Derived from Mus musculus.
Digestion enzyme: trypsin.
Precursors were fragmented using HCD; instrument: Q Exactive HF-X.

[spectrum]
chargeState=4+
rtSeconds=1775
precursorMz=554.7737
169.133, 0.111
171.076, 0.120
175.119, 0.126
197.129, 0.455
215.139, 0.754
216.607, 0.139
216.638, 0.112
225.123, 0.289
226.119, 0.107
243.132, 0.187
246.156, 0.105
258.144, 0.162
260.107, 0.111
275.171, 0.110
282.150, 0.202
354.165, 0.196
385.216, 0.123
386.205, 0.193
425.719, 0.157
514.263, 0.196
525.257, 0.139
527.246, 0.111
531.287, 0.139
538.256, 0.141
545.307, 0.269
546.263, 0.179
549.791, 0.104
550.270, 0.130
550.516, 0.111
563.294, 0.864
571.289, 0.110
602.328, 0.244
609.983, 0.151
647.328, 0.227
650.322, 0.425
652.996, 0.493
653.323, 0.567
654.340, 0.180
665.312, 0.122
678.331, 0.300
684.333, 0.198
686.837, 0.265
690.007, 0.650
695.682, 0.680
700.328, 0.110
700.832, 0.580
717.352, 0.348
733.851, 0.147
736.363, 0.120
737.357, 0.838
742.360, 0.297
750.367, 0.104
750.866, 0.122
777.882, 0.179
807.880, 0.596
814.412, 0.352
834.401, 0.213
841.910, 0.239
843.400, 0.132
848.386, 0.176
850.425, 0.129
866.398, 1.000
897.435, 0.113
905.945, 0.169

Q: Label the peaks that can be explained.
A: 695.682 [y18³⁺] | 807.880 [b14²⁺] | 700.832 [b12²⁺] | 652.996 [y17³⁺] | 717.352 [y6] | 678.331 [y12-NH3²⁺] | 686.837 [y12²⁺] | 602.328 [y5] | 834.401 [b15-H2O²⁺] | 514.263 [y4-NH3] | 386.205 [y3-NH3] | 905.945 [y16-NH3²⁺] | 258.144 [y2-NH3] | 609.983 [y16³⁺] | 531.287 [y4] | 843.400 [b15²⁺] | 550.270 [precursor-H2O⁴⁺] | 385.216 [y3-H2O] | 750.866 [b13²⁺ 13C] | 665.312 [b11²⁺] | 550.516 [precursor-NH3⁴⁺] | 260.107 [b2] | 275.171 [y2] | 700.328 [y6-NH3] | 750.367 [b13²⁺]

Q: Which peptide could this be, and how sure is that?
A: MQEEVARREEAAVDAQQQK - firm
Apparently also in the isolation window: EIESSPQYR (2+), giving 175.119 [y1] | 243.132 [b2] | 563.294 [y4] | 650.322 [y5] | 737.357 [y6] | 866.398 [y7]